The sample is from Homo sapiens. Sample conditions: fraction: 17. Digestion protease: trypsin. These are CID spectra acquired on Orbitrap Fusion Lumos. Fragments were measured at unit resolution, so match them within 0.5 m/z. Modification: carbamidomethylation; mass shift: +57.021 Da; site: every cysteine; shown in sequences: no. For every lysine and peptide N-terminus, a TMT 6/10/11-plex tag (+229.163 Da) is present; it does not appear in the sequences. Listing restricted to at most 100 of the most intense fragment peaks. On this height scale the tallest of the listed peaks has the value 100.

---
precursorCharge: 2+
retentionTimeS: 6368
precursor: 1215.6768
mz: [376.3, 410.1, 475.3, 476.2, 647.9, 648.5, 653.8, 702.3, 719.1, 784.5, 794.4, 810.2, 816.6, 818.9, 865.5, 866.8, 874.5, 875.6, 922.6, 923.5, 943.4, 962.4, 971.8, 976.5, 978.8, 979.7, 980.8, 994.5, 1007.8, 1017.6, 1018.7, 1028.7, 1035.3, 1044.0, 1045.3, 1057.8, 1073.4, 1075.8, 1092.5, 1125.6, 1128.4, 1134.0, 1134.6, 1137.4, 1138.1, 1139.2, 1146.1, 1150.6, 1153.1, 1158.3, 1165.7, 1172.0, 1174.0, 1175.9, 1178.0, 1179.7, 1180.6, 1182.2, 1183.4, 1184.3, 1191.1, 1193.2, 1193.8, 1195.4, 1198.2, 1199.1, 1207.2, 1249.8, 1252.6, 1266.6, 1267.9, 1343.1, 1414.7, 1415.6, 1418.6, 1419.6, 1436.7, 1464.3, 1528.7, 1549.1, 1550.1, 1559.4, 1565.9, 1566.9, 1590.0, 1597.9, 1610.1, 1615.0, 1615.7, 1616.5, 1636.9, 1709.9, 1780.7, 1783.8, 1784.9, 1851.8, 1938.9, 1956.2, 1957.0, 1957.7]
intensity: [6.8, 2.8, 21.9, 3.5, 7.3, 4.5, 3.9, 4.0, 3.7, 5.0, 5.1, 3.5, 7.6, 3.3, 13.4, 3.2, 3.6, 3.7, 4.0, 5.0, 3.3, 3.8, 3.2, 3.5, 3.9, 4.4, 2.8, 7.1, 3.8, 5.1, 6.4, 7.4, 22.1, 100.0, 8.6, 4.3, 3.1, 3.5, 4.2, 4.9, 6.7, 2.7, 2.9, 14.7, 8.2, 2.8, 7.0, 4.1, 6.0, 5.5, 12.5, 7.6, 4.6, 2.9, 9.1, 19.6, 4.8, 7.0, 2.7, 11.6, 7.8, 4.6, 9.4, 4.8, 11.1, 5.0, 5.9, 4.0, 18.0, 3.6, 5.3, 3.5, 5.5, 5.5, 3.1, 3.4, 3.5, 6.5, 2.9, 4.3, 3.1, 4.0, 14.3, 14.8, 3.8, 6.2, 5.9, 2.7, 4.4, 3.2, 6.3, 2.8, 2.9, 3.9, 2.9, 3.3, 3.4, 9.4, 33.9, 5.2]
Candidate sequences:
  DKNSIYSGLEAFGDVK [99%]
Modified residues: only the fixed ones
Elemental formula: C101[13C]12H179N22[15N]3O33
Mass error: -0.8 ppm
Matched intensity: 37%
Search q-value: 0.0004
Assigned peaks:
m/z 376.3: y1
m/z 475.3: y2
m/z 794.4: y5
m/z 865.5: y6
m/z 994.5: y7
m/z 1414.7: y11
m/z 1615.0: y13
m/z 1044.0: y15++
m/z 816.6: b3
m/z 1179.7: b6
m/z 1565.9: b10
m/z 1636.9: b11
m/z 1956.2: b14
m/z 976.5: y7-H2O
m/z 1597.9: y13-NH3
m/z 1249.8: b7-NH3
m/z 875.6: a4
m/z 476.2: y2 isotope
m/z 1180.6: b6 isotope
m/z 1415.6: y11 isotope
m/z 1566.9: b10 isotope